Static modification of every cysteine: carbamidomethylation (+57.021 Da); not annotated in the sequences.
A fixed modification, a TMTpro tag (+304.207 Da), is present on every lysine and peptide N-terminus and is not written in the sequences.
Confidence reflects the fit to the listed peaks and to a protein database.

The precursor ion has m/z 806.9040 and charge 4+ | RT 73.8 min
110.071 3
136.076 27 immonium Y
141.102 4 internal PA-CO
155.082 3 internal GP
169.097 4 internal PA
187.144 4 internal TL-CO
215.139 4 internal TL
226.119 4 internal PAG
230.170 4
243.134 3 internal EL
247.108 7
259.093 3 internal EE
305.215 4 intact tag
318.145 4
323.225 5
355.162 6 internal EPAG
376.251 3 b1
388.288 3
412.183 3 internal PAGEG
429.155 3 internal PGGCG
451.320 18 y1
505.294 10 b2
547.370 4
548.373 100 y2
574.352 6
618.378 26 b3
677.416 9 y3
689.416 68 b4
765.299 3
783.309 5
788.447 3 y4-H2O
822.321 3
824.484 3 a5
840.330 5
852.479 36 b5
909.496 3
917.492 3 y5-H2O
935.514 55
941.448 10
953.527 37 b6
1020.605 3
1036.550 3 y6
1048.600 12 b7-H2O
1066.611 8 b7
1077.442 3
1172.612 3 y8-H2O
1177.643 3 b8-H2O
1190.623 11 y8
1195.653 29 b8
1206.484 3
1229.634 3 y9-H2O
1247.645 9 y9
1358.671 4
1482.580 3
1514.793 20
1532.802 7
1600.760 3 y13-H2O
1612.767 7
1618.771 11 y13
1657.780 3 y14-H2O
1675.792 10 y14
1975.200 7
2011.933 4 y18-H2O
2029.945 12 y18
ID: AELAYTLEPAGEGPGGCGPGTEEEPK
Confidence: almost certain
PTMs: only the fixed ones
Error: +0.9 ppm
Backbone bonds with an ion: 16 of 25
Observed mass: 3223.587 Da

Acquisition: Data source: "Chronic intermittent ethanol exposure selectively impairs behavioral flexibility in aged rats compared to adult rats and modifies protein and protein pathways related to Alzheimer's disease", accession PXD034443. Species: Rattus norvegicus. The sample: material: hippocampus; time: young adult (8 weeks old at start); tmt mix: ethanol gavage and water gavage rats; fraction: 13. Cleavage enzyme: trypsin. Acquisition instrument: Q Exactive HF.